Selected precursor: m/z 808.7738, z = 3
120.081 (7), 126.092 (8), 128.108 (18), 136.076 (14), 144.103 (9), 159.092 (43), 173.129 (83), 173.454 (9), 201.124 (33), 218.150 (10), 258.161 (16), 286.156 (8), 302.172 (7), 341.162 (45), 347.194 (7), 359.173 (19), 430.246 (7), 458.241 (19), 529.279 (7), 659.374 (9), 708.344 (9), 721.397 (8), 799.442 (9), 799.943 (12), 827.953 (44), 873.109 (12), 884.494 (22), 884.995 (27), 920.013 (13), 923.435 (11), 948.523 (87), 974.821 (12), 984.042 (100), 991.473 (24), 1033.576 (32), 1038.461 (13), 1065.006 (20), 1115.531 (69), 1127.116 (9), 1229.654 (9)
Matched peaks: y7 at 659.374 | y14^2 at 721.397 | y16^2 at 799.442 | y17^2 at 827.953 | y18^2 at 884.494 | y19^2 at 920.013 | y20^2 at 948.523 | y21^2 at 984.042 | y22^2 at 1033.576 | b3 at 359.173 | b4 at 458.241 | b5 at 529.279 | b3-H2O at 341.162 | a4 at 430.246 | int WV-CO at 258.161 | int WV at 286.156 | y16^2 isotope at 799.943 | y18^2 isotope at 884.995
Plausible peptides:
  ATWVAGALGGVRPEVMGIGPVASTK (90%)
Molecular formula: C108H178N30O31S; Theoretical neutral mass: 2423.2995 Da; Precursor error: +0.0 ppm; Backbone bonds with an ion: 9 of 24; Measured neutral mass: 2423.300 Da; Termini: one end was not made by the enzyme; Order not shown by the fragments: A1-W3, G10-V11, R12-I18, G19-K25

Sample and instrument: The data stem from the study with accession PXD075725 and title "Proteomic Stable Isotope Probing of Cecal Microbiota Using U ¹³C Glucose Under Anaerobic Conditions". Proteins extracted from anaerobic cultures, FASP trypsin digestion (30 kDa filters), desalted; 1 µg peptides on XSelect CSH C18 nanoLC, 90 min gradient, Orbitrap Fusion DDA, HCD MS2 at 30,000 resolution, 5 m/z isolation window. Sample details: organism: mouse cecal microbiota; treatment: 100% U-13C glucose labelling; medium: deoxygenated M9 medium with 0.3 g/L sodium thioglycolate; setting: anaerobic incubation. Proteins were cut into peptides with trypsin. MS instrument: Orbitrap Fusion Lumos | fragmentation: HCD.